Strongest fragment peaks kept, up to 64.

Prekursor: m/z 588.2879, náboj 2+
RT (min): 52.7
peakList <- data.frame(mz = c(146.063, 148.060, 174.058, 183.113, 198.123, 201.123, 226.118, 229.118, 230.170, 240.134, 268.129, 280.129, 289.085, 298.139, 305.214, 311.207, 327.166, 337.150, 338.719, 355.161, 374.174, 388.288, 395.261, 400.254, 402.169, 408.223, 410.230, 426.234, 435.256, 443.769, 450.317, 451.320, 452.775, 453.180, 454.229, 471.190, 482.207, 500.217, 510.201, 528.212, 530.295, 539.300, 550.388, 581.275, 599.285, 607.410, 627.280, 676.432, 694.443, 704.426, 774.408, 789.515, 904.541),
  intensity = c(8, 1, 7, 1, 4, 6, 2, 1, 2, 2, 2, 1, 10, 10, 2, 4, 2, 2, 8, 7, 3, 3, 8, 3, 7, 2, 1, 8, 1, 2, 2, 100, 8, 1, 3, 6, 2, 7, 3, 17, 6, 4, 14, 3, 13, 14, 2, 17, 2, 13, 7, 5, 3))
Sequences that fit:
1. [Acetyl]-MDLS[Phospho]GVK[TMTpro] | 80%
2. [Acetyl]-MDIS[Phospho]GVK[TMTpro] | 20%
I/L variants: identical fragment masses.
Measured neutral mass: 1174.561 Da
Fragment assignments, taking the likeliest candidate: 146.063 = a1 | 174.058 = b1 | 201.123 = internal DL-CO | 229.118 = internal DL | 289.085 = b2 | 305.214 = cleaved tag | 338.719 = y4-H3PO4 2+ | 374.174 = a3 | 395.261 = y5-H3PO4 2+ | 402.169 = b3 | 451.320 = y1 | 452.775 = y6-H3PO4 2+ | 471.190 = b4-H3PO4 | 528.212 = b5-H3PO4 | 539.300 = prec-H3PO4 2+ | 550.388 = y2 | 607.410 = y3 | 627.280 = b6-H3PO4 | 676.432 = y4-H3PO4 | 774.408 = y4 | 789.515 = y5-H3PO4 | 904.541 = y6-H3PO4

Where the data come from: Organism: Homo sapiens. The sample: run type: fraction series; extract: Fe-NTA phosphopeptide enrichment; fraction: 21. The digesting enzyme was trypsin. The measurements used Orbitrap Ascend as the mass spectrometer and HCD for fragmentation.